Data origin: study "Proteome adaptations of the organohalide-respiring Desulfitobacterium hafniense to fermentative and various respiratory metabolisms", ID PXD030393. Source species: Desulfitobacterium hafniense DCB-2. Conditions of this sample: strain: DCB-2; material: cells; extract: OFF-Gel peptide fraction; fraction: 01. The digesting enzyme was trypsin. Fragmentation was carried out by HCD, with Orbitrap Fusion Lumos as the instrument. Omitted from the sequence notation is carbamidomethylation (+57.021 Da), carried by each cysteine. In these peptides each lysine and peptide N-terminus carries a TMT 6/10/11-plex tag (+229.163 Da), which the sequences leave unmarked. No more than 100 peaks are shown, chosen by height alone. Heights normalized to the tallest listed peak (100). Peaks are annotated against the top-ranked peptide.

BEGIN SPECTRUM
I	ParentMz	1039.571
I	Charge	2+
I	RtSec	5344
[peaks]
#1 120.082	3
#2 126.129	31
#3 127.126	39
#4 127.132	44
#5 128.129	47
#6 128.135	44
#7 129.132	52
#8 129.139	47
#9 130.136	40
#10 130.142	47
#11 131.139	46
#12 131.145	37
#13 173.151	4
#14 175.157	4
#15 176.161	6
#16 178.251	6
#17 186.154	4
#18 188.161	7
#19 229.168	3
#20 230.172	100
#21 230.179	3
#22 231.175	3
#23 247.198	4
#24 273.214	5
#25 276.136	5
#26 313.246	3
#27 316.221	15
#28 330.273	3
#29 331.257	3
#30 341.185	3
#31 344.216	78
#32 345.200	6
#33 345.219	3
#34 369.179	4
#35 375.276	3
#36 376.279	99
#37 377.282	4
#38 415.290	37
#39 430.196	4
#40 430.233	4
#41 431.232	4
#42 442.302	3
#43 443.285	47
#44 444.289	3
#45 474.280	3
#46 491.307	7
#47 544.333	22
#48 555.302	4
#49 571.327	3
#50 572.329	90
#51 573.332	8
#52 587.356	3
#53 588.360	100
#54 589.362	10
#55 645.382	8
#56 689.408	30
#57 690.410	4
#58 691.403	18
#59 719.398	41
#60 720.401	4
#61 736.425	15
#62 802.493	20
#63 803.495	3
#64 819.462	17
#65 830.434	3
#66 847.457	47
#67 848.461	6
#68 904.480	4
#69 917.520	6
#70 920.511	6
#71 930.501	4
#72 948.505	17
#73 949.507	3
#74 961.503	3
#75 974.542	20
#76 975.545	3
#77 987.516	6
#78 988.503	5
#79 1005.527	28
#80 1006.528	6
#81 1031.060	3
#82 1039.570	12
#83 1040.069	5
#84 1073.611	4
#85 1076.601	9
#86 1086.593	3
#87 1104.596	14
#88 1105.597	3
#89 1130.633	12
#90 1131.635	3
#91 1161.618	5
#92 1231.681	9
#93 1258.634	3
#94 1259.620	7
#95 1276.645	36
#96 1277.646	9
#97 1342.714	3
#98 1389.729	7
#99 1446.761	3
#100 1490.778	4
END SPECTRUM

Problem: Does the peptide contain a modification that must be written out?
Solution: No, none to report.

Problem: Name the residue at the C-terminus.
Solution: K, lysine.

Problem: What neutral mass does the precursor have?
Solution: Subtract 1.00728 from the m/z and multiply the result by 2: 2077.127 Da.

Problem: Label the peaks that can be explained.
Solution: 120.082 immonium F, 126.129 tag reporter, 127.126 tag reporter, 127.132 tag reporter, 128.129 tag reporter, 128.135 tag reporter, 129.132 tag reporter, 129.139 tag reporter, 130.136 tag reporter, 130.142 tag reporter, 131.139 tag reporter, 131.145 tag reporter, 230.172 tag ion, 231.175 tag ion isotope, 276.136 int FQ, 316.221 a1, 344.216 b1, 345.219 b1 isotope, 376.279 y1, 377.282 y1 isotope, 415.290 a2, 443.285 b2, 444.289 b2 isotope, 474.280 y2-NH3, 491.307 y2, 544.333 a3, 555.302 b3-NH3, 571.327 y3-NH3, 572.329 b3, 573.332 b3 isotope, 588.360 y3, 589.362 y3 isotope, 689.408 y4, 690.410 y4 isotope, 691.403 a4, 719.398 b4, 720.401 b4 isotope, 802.493 y5, 803.495 y5 isotope, 819.462 a5, 830.434 b5-NH3, 847.457 b5, 848.461 b5 isotope, 917.520 y6, 920.511 a6, 930.501 b6-H2O, 948.505 b6, 949.507 b6 isotope, 974.542 y7, 975.545 y7 isotope, 987.516 b7-H2O, 988.503 b7-NH3, 1005.527 b7, 1006.528 b7 isotope, 1039.570 parent²⁺, 1040.069 parent²⁺ isotope, 1073.611 y8, 1076.601 a8, 1086.593 b8-H2O, 1104.596 b8, 1105.597 b8 isotope, 1130.633 y9, 1131.635 y9 isotope, 1161.618 b9, 1231.681 y10, 1258.634 b10-H2O, 1259.620 b10-NH3, 1276.645 b10, 1277.646 b10 isotope, 1342.714 y11-NH3, 1389.729 b11, 1490.778 b12

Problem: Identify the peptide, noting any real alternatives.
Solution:
#1 NVEFQTGVGDITPDK, secure